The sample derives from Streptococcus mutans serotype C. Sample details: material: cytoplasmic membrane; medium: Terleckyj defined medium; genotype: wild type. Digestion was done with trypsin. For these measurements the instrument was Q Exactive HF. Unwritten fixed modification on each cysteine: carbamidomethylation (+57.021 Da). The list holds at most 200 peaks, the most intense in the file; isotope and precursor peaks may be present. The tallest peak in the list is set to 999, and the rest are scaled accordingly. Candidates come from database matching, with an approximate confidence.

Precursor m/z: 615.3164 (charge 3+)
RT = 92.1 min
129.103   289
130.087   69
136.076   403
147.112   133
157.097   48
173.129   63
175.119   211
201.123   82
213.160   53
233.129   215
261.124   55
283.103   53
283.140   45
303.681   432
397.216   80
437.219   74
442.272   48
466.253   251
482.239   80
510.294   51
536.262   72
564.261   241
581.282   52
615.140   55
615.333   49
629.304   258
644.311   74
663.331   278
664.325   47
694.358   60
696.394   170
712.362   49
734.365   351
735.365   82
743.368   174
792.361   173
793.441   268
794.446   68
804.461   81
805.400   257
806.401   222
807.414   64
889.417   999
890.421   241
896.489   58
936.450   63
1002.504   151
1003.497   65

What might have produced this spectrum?
ASANSVNVVIPYFGYSR
Match confidence: 0.99
Also possible: none in contention

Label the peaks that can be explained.
- 175.119: y1+
- 482.239: y4+
- 629.304: y5+
- 792.361: y6+
- 889.417: y7+
- 1002.504: y8+
- 743.368: b8+
- 136.076: immonium Y
- 890.421: y7+ isotope

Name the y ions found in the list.
y1, y4, y5, y6, y7 and y8.

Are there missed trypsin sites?
None present.

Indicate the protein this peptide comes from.
Putative ribose-phosphate pyrophosphokinase 2 (prs2, Q8DU94), residues 86 to 102.

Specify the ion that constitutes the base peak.
The ion y7+ gives the peak at m/z 889.417; it corresponds to the last 7 residues (PYFGYSR), charge 1+.